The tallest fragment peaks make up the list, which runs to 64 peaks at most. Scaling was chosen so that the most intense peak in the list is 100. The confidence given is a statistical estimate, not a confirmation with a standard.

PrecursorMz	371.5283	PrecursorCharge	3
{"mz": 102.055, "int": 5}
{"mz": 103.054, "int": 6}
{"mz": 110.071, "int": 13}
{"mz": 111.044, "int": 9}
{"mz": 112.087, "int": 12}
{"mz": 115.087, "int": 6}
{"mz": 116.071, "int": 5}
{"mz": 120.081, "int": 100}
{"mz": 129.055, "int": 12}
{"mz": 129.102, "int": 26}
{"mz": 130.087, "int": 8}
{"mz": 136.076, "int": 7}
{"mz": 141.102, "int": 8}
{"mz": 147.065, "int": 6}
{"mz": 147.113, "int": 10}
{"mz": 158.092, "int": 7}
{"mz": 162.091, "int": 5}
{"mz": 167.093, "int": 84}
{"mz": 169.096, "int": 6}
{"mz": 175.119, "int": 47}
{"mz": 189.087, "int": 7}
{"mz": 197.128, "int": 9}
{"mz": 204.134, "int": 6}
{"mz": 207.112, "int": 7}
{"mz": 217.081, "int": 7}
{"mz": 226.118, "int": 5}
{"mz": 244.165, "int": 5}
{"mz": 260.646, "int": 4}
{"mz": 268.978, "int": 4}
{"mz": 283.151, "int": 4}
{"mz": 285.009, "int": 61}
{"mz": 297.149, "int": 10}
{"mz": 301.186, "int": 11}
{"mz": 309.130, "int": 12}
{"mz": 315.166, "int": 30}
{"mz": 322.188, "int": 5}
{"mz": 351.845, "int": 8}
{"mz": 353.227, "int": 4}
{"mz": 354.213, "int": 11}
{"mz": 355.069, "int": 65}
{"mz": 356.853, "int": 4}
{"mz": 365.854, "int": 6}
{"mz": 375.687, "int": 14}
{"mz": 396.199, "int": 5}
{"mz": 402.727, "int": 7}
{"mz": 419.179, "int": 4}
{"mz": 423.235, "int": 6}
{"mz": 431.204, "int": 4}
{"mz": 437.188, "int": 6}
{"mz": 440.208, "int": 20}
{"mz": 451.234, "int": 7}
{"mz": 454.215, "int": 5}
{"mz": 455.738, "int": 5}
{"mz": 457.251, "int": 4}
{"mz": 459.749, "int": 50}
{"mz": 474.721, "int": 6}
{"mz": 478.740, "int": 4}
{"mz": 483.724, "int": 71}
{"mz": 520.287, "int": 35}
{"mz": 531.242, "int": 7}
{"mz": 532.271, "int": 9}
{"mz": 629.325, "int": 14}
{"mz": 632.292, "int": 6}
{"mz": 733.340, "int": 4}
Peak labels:
  175.119 y1
  322.188 y2
  423.235 y3
  520.287 y4
  260.646 y4 2+
  402.727 y6 2+
  459.749 y7 2+
  309.130 b2
  437.188 b3
  297.149 b4 2+
  396.199 b6 2+
  158.092 y1-NH3
  451.234 y7-NH3 2+
  419.179 b3-H2O
  167.093 a1
  365.854 prec-NH3 3+
  110.071 immonium H
  112.087 immonium R-NH3
  120.081 immonium F
Top candidate: (cam)-HNQRPTFR [low]; or H(cam)NQRPTFR [low]
Localization is not certain.
Protein match: Filamin-A (Flna, Q8BTM8)

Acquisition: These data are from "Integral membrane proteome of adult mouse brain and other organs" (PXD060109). The sample derives from Mus musculus. Sample details: genotype: wild type; material: bladder; extract: integral membrane fraction (carbonate-extracted); time: adult. The digestion used trypsin.